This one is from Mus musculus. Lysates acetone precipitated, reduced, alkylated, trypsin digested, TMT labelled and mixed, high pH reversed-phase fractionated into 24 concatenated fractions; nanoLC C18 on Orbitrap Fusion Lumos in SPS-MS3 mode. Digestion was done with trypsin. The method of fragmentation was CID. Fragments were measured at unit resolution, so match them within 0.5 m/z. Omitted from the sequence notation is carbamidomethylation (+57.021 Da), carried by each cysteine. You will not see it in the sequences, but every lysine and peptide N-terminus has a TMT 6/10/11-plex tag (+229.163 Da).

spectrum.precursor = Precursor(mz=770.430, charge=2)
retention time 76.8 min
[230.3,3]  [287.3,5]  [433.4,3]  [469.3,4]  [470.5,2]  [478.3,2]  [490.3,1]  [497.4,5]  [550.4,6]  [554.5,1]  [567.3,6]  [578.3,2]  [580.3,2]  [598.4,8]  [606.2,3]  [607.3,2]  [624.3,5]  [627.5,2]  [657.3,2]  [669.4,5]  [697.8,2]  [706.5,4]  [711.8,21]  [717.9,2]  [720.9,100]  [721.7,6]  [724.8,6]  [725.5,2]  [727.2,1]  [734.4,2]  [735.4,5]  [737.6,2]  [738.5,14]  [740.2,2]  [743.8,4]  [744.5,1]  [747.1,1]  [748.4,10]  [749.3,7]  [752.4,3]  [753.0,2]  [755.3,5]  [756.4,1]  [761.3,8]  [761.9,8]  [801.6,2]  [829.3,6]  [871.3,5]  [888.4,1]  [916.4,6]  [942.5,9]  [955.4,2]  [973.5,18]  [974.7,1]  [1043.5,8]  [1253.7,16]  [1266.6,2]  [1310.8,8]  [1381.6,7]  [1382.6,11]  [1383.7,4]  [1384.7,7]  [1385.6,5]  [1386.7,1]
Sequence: GPLTACSGPPVRV (confidence 0.99)
Modified residues: only the fixed ones
Share of listed intensity explained: 34%
Bond coverage: 8 of 12
Neutral mass: 1538.845 Da
Ions assigned: 287.3 -> b1, 469.3 -> a3, 497.4 -> b3, 550.4 -> y5-NH3, 567.3 -> y5, 580.3 -> b4-H2O, 598.4 -> b4, 624.3 -> y6, 669.4 -> b5, 711.8 -> b12²⁺, 761.3 -> p-H2O²⁺, 871.3 -> y8, 916.4 -> b7, 942.5 -> y9, 955.4 -> b8-H2O, 973.5 -> b8, 1043.5 -> y10, 1253.7 -> y12, 1266.6 -> b11